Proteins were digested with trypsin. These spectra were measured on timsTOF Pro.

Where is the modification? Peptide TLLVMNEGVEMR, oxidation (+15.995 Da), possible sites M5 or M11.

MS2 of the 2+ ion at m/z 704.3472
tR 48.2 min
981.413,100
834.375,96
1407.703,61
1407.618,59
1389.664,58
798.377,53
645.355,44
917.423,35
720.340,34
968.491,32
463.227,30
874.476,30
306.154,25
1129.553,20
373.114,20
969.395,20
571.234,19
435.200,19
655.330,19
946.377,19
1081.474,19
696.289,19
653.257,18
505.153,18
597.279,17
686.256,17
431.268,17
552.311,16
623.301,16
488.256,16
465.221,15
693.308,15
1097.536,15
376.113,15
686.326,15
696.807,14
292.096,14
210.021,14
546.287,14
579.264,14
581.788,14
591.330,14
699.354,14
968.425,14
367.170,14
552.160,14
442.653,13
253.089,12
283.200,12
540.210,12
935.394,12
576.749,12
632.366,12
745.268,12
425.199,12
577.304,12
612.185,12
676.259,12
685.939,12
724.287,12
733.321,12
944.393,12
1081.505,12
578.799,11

Take y2 at 306.154, y6 at 720.340 and y7 at 834.375: this evidence fits M5 and not M11. Assigned site M5: TLLVM[Oxidation]NEGVEMR.

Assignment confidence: 0.99
Peak assignments:
* 306.15 = y2
* 435.20 = y3
* 597.28 = y10++
* 720.34 = y6
* 834.38 = y7
* 981.41 = y8